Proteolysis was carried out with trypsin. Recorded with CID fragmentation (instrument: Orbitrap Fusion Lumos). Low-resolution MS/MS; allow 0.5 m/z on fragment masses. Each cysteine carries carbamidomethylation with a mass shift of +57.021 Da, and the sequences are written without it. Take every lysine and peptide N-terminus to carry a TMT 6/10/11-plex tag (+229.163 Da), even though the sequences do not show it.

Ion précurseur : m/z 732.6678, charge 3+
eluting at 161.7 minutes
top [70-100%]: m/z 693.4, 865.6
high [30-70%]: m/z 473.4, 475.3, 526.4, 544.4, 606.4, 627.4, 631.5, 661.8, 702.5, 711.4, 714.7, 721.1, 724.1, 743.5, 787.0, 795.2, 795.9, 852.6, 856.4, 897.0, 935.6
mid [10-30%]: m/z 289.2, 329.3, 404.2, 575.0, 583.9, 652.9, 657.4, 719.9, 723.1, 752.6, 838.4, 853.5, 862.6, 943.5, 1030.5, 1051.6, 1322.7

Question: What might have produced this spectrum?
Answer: VPEFYWDSSYSMADNR
ID confidence: secure

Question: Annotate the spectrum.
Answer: 289.2 -> y2 | 329.3 -> b1 | 404.2 -> y3 | 475.3 -> y4 | 583.9 -> b7++ | 606.4 -> y5 | 627.4 -> b8++ | 657.4 -> y11-H2O++ | 693.4 -> y6 | 702.5 -> b4 | 743.5 -> b10-H2O++ | 752.6 -> b10++ | 787.0 -> b11-H2O++ | 795.9 -> b11++ | 838.4 -> y7-H2O | 852.6 -> b12-H2O++ | 856.4 -> y7 | 865.6 -> b5 | 897.0 -> b13++ | 943.5 -> y8 | 1030.5 -> y9 | 1051.6 -> b6 | 1322.7 -> b9-H2O

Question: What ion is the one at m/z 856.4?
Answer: That's y7 at m/z 856.4, in other words the last 7 residues (YSMADNR), charge 1+.

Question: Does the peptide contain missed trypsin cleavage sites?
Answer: No site was missed.

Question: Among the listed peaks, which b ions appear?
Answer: b1, b4, b5, b6, b7, b8, b10, b11 and b13.

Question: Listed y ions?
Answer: y2, y3, y4, y5, y6, y7, y8 and y9.